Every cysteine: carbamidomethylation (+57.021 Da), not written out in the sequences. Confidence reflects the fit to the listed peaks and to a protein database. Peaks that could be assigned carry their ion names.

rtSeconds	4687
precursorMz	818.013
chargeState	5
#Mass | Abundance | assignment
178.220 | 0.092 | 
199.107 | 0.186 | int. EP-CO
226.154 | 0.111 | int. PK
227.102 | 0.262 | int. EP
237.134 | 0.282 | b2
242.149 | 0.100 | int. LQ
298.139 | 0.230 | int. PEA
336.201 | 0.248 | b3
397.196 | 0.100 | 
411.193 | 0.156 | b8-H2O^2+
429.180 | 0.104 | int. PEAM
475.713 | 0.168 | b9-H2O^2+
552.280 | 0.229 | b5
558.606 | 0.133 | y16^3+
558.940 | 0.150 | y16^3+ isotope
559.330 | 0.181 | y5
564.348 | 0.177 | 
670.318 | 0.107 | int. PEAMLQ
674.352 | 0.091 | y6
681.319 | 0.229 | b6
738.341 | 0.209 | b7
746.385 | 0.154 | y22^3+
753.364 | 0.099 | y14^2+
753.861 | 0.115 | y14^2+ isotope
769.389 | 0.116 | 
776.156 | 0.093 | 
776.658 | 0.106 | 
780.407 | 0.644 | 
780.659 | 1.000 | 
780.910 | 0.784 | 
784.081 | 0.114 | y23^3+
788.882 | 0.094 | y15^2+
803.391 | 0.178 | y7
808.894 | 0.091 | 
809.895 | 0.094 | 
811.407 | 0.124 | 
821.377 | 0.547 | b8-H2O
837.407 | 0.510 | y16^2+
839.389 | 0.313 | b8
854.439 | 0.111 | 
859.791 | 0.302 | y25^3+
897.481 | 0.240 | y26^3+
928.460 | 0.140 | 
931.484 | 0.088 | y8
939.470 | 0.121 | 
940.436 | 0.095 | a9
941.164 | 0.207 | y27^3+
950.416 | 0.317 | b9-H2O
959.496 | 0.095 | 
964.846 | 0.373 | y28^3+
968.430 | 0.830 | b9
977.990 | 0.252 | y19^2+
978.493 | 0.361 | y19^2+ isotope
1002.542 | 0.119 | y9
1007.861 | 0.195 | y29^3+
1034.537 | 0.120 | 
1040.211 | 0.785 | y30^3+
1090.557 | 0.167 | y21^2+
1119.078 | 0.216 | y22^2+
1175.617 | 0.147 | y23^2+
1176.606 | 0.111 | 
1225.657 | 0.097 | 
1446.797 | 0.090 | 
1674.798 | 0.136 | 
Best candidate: VHVSEEGTEPEAMLQVLGPKPALPAGTEDTAKEDAANRK (almost certain, 99%)
Mods: none; Molecular formula: C174H285N49O62S; Calculated mass: 4085.0375 Da; Backbone bonds with an ion: 24 of 38; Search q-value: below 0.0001; Protein: Gelsolin (GSN, P06396); Protein positions: 258-296; Taxon: Homo sapiens; Order not shown by the fragments: V1-H2, S4-E5, Q15-V16, P19-K20, P21-L23, G26-T30, A35-K39

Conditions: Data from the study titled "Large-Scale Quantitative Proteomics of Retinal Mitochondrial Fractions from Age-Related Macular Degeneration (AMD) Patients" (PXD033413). Sample species: Homo sapiens. Conditions of this sample: material: retinal pigment epithelium, organelle-enriched fraction; clinical group: early AMD (Minnesota Grading System stage 2). The protease used was trypsin. Acquisition was done on Orbitrap Fusion Lumos.